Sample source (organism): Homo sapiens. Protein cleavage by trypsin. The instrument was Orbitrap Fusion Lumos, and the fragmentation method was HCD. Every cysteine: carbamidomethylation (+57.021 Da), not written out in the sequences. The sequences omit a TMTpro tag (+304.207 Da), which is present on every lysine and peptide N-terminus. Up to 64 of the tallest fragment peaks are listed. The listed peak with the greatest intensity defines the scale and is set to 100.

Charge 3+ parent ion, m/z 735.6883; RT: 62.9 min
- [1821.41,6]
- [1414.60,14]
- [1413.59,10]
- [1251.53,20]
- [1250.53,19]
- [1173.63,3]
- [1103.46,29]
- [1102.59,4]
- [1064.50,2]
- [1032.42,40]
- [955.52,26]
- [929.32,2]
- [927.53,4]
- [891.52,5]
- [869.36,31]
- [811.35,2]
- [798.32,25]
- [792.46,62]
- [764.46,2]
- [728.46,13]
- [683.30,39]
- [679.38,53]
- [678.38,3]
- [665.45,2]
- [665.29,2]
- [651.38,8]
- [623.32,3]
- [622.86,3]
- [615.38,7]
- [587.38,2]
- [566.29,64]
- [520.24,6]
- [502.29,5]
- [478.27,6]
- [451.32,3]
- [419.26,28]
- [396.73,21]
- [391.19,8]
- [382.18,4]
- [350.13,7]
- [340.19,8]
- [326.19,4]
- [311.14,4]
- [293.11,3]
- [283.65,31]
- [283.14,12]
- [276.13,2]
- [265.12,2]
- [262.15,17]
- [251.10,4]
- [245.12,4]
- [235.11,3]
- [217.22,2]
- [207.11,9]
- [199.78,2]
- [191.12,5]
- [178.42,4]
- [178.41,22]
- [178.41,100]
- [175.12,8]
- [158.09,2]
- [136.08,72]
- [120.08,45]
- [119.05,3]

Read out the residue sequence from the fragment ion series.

The precursor appears at m/z 735.6883 with charge 3+; its neutral mass is 2204.043 Da.

y series, read from the C-terminus, starting from water plus a proton (19.018):
y1 175.12: +156.10 = R
y2 262.15: +87.03 = S
y3 391.19: +129.04 = E
y4 520.24: +129.05 = E
y5 683.30: +163.06 = Y
y6 798.32: +115.02 = D
y7 869.36: +71.04 = A
y8 1032.42: +163.06 = Y
y9 1103.46: +71.04 = A
y10 1250.53: +147.07 = F
y11 1413.59: +163.06 = Y
From the end of the y ladder to the whole peptide (MH+): 791.46 = a gap that this step does not resolve

Stepping through the b ions from the N-terminus, beginning from a proton (1.007):
b1 419.26: +418.25 = N with the terminal +304.21
b2 566.29: +147.03 = M(+15.99)
b3 679.38: +113.09 = L/I
b4 792.46: +113.08 = L/I
b5 955.52: +163.06 = Y
b6 1102.59: +147.07 = F
b7 1173.63: +71.04 = A

The peptide comes out as NM[Oxidation]LLYFAYADYEESR, calculated mass 2204.042 Da. The steps do not tell L from I, so the letters chosen there are not shown by the ladders.

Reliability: 99%
Fragment annotation:
m/z 175.12: y1+
m/z 262.15: y2+
m/z 391.19: y3+
m/z 520.24: y4+
m/z 683.30: y5+
m/z 798.32: y6+
m/z 869.36: y7+
m/z 1032.42: y8+
m/z 1103.46: y9+
m/z 1250.53: y10+
m/z 1413.59: y11+
m/z 419.26: b1+
m/z 566.29: b2+
m/z 679.38: b3+
m/z 792.46: b4+
m/z 955.52: b5+
m/z 1102.59: b6+
m/z 1173.63: b7+
m/z 158.09: y1-NH3+
m/z 245.12: y2-NH3+
m/z 665.29: y5-H2O+
m/z 502.29: b2-CH4SO+
m/z 615.38: b3-CH4SO+
m/z 728.46: b4-CH4SO+
m/z 891.52: b5-CH4SO+
m/z 651.38: a3+
m/z 764.46: a4+
m/z 927.53: a5+
m/z 207.11: int AY-CO
m/z 235.11: int AY
m/z 265.12: int YE-CO
m/z 283.14: int YF-CO
m/z 293.11: int YE
m/z 311.14: int YF
m/z 350.13: int YAD
m/z 382.18: int YFA
m/z 120.08: Imm-F
m/z 136.08: Imm-Y
m/z 1251.53: y10+ isotope
m/z 1414.60: y11+ isotope